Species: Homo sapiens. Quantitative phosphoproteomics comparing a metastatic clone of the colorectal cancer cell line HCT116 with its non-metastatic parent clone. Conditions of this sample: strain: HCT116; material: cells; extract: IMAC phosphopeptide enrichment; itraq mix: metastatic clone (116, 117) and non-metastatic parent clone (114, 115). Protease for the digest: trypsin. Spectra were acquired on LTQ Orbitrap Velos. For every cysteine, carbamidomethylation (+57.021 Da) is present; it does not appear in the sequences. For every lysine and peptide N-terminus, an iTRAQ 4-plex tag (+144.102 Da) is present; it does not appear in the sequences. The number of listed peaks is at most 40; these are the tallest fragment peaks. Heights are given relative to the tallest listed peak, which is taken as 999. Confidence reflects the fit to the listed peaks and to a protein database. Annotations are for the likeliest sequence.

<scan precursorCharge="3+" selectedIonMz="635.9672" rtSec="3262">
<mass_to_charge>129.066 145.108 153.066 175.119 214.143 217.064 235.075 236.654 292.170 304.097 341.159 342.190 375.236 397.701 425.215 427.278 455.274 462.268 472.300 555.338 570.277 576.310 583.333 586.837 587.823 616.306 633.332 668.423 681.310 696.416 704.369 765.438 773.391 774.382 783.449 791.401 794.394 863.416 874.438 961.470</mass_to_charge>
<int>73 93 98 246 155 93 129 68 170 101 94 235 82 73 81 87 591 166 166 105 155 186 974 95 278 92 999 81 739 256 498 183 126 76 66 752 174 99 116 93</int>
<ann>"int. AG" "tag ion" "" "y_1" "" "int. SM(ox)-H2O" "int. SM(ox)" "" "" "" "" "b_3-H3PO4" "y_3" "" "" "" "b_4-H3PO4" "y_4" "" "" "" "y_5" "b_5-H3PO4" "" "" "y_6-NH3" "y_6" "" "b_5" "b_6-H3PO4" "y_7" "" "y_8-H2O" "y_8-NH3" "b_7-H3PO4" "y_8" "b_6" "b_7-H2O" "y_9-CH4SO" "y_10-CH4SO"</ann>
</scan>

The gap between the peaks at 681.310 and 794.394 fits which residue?
Peak-to-peak difference 113.084; matches leucine or isoleucine (L/I), residue mass 113.084.

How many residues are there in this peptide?
17 amino acid residues.

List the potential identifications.
* AGS(ph)LQLSSM(ox)SAGNSSLR, secure, 99%